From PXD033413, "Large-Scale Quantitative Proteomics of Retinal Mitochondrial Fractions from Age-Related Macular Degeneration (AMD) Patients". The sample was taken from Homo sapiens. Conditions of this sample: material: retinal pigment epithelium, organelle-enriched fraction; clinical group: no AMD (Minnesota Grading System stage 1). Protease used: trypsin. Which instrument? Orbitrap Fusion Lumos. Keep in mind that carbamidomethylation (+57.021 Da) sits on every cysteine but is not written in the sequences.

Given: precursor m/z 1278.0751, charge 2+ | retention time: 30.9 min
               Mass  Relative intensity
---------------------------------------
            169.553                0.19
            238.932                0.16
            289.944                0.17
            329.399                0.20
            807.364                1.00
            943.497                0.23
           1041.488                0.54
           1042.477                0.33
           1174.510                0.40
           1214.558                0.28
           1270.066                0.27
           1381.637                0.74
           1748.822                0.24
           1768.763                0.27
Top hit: SKSEQQVEEEPGWPHPQSCSTK
Reliability: low, 60%
Precursor neutral mass: 2554.136 Da
What each peak is:
- y7, 807.364
- y9, 1041.488
- b10, 1174.510
- y12, 1381.637
- b15, 1748.822
- y15, 1768.763